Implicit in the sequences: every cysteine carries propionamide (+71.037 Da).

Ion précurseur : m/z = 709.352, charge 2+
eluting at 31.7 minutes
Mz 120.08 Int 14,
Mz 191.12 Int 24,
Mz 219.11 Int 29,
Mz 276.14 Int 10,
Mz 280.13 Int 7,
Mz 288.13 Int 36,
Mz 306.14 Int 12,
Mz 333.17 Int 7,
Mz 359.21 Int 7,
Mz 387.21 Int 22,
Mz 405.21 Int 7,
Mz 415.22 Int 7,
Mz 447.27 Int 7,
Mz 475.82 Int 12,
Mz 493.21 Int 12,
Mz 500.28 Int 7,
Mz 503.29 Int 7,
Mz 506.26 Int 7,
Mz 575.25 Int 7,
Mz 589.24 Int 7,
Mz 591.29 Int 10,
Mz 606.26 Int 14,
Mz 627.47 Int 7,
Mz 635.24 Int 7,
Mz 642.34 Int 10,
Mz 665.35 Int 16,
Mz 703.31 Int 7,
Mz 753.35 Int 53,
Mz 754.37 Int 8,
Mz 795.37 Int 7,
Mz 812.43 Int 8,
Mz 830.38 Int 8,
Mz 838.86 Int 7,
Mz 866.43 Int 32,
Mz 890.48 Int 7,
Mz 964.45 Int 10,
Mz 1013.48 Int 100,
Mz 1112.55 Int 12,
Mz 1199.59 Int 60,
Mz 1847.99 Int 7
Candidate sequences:
* AFSVFIFNSEEK [firm]
PTMs: none; Elemental formula: C67H96N14O20; Matched intensity: 69%; Backbone bonds with an ion: 6 of 11; From protein: isopentenyl-diphosphate Delta-isomerase (idi1, A0A8P4G3Q9); Organism: Dicentrarchus labrax; Precursor neutral mass: 1416.689 Da
Marked peaks:
| m/z | ion |
|---|---|
| 120.08 | imm. F |
| 191.12 | a2 |
| 219.11 | b2 |
| 288.13 | b3-H2O |
| 306.14 | b3 |
| 387.21 | b4-H2O |
| 405.21 | b4 |
| 589.24 | y5-NH3 |
| 591.29 | y10-H2O(2+) |
| 606.26 | y5 |
| 753.35 | y6 |
| 812.43 | b7 |
| 866.43 | y7 |
| 1013.48 | y8 |
| 1112.55 | y9 |
| 1199.59 | y10 |

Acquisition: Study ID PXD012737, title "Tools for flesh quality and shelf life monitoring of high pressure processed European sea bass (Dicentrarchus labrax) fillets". Source species: Dicentrarchus labrax. Peptides were produced with trypsin as the protease. Acquisition instrument: TripleTOF 5600.